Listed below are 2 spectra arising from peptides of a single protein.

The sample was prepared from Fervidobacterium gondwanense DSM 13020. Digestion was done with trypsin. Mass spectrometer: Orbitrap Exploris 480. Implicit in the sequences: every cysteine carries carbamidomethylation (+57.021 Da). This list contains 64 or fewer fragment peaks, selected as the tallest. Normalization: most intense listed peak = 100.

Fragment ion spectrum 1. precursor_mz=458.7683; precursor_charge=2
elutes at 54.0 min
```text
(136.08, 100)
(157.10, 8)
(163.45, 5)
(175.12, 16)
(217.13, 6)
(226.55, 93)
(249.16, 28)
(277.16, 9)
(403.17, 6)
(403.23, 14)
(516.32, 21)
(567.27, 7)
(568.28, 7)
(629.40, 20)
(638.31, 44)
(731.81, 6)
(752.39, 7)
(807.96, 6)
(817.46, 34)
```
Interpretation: VGMLLVER (almost certain)
Interpreted peaks: b2 at 157.10, y1 at 175.12, y3 at 403.23, y4 at 516.32, y5 at 629.40, y7 at 817.46

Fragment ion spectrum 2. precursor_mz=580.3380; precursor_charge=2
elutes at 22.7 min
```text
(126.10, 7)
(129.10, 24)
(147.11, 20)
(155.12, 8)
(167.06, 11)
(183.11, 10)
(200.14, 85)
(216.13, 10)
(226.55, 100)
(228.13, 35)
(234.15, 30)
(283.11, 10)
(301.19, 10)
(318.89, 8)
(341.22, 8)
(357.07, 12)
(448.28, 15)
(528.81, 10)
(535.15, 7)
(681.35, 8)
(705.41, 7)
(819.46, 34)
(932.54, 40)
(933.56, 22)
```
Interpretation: NLINKETISK (almost certain)
Interpreted peaks: y1-H2O at 129.10, y1 at 147.11, a2 at 200.14, y2-H2O at 216.13, b2 at 228.13, y2 at 234.15, b3 at 341.22, y4 at 448.28, y6 at 705.41, y7 at 819.46, y8 at 932.54

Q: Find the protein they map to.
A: D-3-phosphoglycerate dehydrogenase (SAMN02745226_00813, A0A1M7SE84).

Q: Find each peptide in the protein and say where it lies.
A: NLINKETISK (206-215), VGMLLVER (289-296).

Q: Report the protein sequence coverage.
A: They cover 18 of 303 residues (6%).